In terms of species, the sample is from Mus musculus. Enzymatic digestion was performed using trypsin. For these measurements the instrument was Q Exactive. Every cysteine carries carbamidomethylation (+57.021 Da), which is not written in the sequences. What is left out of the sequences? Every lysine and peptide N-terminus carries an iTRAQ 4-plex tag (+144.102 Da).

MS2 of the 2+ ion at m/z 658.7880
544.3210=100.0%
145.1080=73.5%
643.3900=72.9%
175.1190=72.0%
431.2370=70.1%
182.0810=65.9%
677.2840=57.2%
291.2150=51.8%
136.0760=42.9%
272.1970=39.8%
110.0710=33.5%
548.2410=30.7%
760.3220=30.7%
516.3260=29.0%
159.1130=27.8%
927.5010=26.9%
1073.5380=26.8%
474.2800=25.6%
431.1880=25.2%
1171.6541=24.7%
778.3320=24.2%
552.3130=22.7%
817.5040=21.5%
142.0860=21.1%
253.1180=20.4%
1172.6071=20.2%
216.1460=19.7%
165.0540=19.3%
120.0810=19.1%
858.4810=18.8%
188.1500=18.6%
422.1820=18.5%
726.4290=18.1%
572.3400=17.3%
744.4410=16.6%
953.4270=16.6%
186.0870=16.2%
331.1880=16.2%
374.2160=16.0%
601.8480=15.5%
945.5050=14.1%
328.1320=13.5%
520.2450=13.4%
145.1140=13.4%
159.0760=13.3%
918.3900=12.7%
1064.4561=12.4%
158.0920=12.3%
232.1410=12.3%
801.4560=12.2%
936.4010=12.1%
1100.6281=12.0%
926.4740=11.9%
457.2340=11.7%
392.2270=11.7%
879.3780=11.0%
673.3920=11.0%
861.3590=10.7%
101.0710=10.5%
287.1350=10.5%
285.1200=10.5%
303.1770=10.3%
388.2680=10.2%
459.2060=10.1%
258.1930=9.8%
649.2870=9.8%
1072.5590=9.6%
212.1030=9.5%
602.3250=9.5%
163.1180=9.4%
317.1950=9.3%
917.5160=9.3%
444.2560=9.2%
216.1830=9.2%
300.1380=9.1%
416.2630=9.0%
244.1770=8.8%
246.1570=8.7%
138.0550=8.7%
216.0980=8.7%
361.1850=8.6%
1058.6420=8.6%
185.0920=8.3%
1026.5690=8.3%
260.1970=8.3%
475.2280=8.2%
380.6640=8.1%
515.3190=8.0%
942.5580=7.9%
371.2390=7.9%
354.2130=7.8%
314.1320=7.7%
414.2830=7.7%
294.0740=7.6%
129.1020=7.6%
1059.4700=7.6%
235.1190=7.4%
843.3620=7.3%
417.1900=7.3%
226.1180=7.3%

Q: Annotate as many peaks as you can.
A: 182.0810 = y1, 253.1180 = y2, 331.1880 = b1, 548.2410 = b3, 677.2840 = b4, 778.3320 = b5, 879.3780 = b6, 936.4010 = b7, 1064.4561 = b8, 760.3220 = b5-H2O, 918.3900 = b7-H2O, 520.2450 = a3, 649.2870 = a4, 101.0710 = imm Q, 136.0760 = imm Y, 145.1080 = tag ion

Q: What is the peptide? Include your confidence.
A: WGCETTGQAY - 99%

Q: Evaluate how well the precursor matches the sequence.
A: The computed m/z is 658.7885; the error is therefore -0.8 ppm.

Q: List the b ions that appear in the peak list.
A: b1, b3, b4, b5, b6, b7 and b8.

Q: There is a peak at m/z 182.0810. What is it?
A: What appears at m/z 182.0810 is y1, namely the last residue (Y), charge 1+.

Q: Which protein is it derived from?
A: MLV-related proviral Env polyprotein (P10404), residues 129 to 138 (not unique: other genes encoding it, 11).